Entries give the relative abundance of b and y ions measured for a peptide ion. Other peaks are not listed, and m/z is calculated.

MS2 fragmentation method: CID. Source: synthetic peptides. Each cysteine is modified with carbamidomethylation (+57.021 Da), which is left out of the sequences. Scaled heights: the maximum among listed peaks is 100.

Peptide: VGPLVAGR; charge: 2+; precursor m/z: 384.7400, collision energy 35
<pre>
157.097[2%] <b2>
175.119[1%] <y1>
232.140[4%] <y2>
254.150[1%] <b3>
258.169[1%] <y5^2>
303.178[16%] <y3>
306.695[100%] <y6^2>
335.206[10%] <y7^2>
367.234[6%] <b4>
402.246[16%] <y4>
466.302[11%] <b5>
515.330[3%] <y5>
537.340[3%] <b6>
594.361[1%] <b7>
612.383[5%] <y6>
669.404[5%] <y7>
</pre>

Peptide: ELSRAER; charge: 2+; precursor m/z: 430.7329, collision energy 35
<pre>
175.119[56%] <y1>
243.134[5%] <b2>
266.154[7%] <y4^2>
279.156[3%] <b5^2>
304.162[11%] <y2>
309.670[8%] <y5^2>
330.166[9%] <b3>
366.212[100%] <y6^2>
375.199[27%] <y3>
486.267[7%] <b4>
531.300[4%] <y4>
557.304[11%] <b5>
618.332[8%] <y5>
686.347[65%] <b6>
731.416[2%] <y6>
</pre>

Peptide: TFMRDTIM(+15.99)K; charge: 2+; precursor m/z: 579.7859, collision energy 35
<pre>
249.123[9%] <b2>
254.644[1%] <y4^2>
268.636[1%] <b4^2>
294.148[33%] <y2>
312.157[2%] <y5^2>
326.150[1%] <b5^2>
380.164[3%] <b3>
390.208[3%] <y6^2>
407.232[3%] <y3>
433.215[4%] <b7^2>
455.728[19%] <y7^2>
506.733[11%] <b8^2>
508.280[67%] <y4>
529.262[13%] <y8^2>
536.265[18%] <b4>
623.307[9%] <y5>
651.292[94%] <b5>
752.340[18%] <b6>
779.408[8%] <y6>
865.424[100%] <b7>
910.448[21%] <y7>
1012.459[72%] <b8>
1057.517[1%] <y8>
</pre>

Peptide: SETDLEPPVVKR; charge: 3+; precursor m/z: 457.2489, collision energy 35
<pre>
175.119[2%] <y1>
217.082[23%] <b2>
251.179[1%] <y4^2>
299.705[1%] <y5^2>
303.214[1%] <y2>
318.130[3%] <b3>
348.232[27%] <y6^2>
402.282[1%] <y3>
412.753[9%] <y7^2>
433.157[4%] <b4>
469.295[9%] <y8^2>
501.351[1%] <y4>
526.809[24%] <y9^2>
546.241[4%] <b5>
577.332[100%] <y10^2>
598.314[2%] <b11^2>
598.404[2%] <y5>
641.854[2%] <y11^2>
675.283[3%] <b6>
695.456[2%] <y6>
824.499[1%] <y7>
1052.610[1%] <y9>
</pre>

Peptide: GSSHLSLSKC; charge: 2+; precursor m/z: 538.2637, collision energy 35
<pre>
179.048[50%] <y1>
285.138[1%] <b6^2>
297.649[1%] <y5^2>
307.143[19%] <y2>
354.191[1%] <y6^2>
369.152[22%] <b4>
385.196[1%] <b8^2>
394.175[38%] <y3>
422.721[50%] <y7^2>
449.243[8%] <b9^2>
466.237[39%] <y8^2>
482.236[74%] <b5>
507.260[25%] <y4>
509.753[4%] <y9^2>
569.268[22%] <b6>
594.292[96%] <y5>
682.352[36%] <b7>
707.376[48%] <y6>
769.384[51%] <b8>
844.435[7%] <y7>
897.479[100%] <b9>
931.467[3%] <y8>
</pre>

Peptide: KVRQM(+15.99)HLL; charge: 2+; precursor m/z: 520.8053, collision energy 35
<pre>
228.171[2%] <b2>
245.186[53%] <y2>
265.144[1%] <y4^2>
329.173[1%] <y5^2>
330.187[1%] <b5^2>
382.245[4%] <y3>
384.272[1%] <b3>
398.716[8%] <b6^2>
407.224[6%] <y6^2>
512.330[100%] <b4>
529.280[1%] <y4>
657.339[4%] <y5>
659.366[4%] <b5>
796.425[7%] <b6>
813.440[7%] <y6>
909.509[82%] <b7>
912.508[4%] <y7>
</pre>

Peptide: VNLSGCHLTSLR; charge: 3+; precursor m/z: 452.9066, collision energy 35
<pre>
175.119[1%] <y1>
214.119[21%] <b2>
288.203[1%] <y2>
295.187[1%] <y5^2>
327.203[9%] <b3>
363.716[2%] <y6^2>
375.235[1%] <y3>
384.677[1%] <b7^2>
414.235[3%] <b4>
441.219[11%] <b8^2>
443.732[7%] <y7^2>
471.256[1%] <b5>
472.243[44%] <y8^2>
476.283[3%] <y4>
515.759[60%] <y9^2>
535.258[1%] <b10^2>
572.301[100%] <y10^2>
589.367[1%] <y5>
591.800[1%] <b11^2>
629.322[27%] <y11^2>
631.287[1%] <b6>
726.426[1%] <y6>
768.346[1%] <b7>
1030.510[1%] <y9>
</pre>

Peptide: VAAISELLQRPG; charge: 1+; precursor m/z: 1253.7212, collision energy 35
<pre>
355.234[1%] <b4>
442.266[1%] <b5>
457.252[2%] <y4>
570.336[3%] <y5>
571.309[9%] <b6>
683.420[45%] <y6>
684.393[17%] <b7>
797.477[6%] <b8>
812.462[8%] <y7>
899.495[3%] <y8>
925.535[6%] <b9>
1012.579[5%] <y9>
1081.636[100%] <b10>
1083.616[10%] <y10>
1154.653[2%] <y11>
1178.689[7%] <b11>
</pre>